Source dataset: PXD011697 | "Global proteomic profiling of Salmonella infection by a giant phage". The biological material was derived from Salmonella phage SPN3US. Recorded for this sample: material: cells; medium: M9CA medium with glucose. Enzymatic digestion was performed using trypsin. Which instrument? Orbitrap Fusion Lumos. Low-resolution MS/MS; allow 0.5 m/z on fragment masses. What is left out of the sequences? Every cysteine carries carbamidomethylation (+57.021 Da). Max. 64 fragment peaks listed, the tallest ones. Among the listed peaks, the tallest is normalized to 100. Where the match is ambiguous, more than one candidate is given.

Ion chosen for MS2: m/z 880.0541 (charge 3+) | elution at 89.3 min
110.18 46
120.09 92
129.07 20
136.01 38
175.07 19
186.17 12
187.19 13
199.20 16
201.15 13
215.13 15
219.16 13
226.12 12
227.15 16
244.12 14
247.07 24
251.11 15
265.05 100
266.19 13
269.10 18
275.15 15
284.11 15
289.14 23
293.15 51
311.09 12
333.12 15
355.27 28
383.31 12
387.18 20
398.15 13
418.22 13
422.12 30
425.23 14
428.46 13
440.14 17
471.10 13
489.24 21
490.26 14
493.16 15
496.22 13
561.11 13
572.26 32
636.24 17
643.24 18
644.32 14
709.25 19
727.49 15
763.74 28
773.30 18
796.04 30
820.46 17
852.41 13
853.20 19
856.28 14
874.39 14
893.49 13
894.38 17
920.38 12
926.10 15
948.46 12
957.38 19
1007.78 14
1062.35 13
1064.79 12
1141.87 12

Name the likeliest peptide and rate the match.
EYFANYFLHMSDVTFHM[Oxidation]AENR
Estimated probability: 99%

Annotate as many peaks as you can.
ion	m/z
a2	265.05
immonium F	120.09
b2	293.15
immonium H	110.18
immonium Y	136.01
b3-H2O	422.12
y13++	796.04
y2	289.14
y4	489.24
y6++	387.18
y1	175.07
y6	773.30
b3	440.14
y5	636.24
y12++	727.49
y15++	926.10
b4-H2O	493.16
y14++	852.41
y3	418.22
y7	920.38
y17++	1064.79

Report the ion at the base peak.
The peak at m/z 265.05 comes from a2, that is, the first 2 residues (EY), charge 1+, minus CO.